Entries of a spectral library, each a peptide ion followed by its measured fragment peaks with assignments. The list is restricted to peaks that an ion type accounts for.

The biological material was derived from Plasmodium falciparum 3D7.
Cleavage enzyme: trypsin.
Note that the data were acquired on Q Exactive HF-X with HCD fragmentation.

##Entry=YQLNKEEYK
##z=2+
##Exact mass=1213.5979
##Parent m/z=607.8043
MZ	rel_int %	Ion
84.082	17	imm(K-NH3)
86.097	12	imm(L/I)
129.103	39	y1-H2O
136.076	100	imm(Y)
147.113	28	y1
275.105	11	b2-NH3
292.130	42	b2
310.177	25	y2
405.211	4	b3
421.213	4	y3-H2O
439.220	4	y3
517.273	6	y8-H2O^2
517.764	9	y8-NH3^2
568.267	8	y4
696.359	7	y5
810.408	14	y6
905.448	9	b7
923.486	40	y7
1034.527	4	y8-NH3
1051.544	4	y8
$$$$
Assignment confidence: firm, 99%

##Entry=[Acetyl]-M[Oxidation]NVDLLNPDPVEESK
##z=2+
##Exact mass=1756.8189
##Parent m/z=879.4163
MZ	rel_int %	Ion
129.103	78	y1-H2O
190.054	80	b1
304.097	70	b2
326.171	26	int PVE
329.145	49	int NVD
375.170	41	a3
403.167	70	b3
492.232	15	y4
501.168	13	b4-NH3
518.192	93	b4
631.276	27	b5
688.354	100	y6
900.432	95	y8
1014.480	59	y9
1127.565	29	y10
1355.677	28	y12
$$$$
Assignment confidence: firm, 99%

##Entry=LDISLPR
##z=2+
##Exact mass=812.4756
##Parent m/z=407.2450
MZ	rel_int %	Ion
70.066	9	imm(P)
86.097	100	imm(L/I)
201.125	12	a2
229.119	12	b2
472.290	15	y4
585.375	12	y5
700.396	7	y6
$$$$
Assignment confidence: good, 90%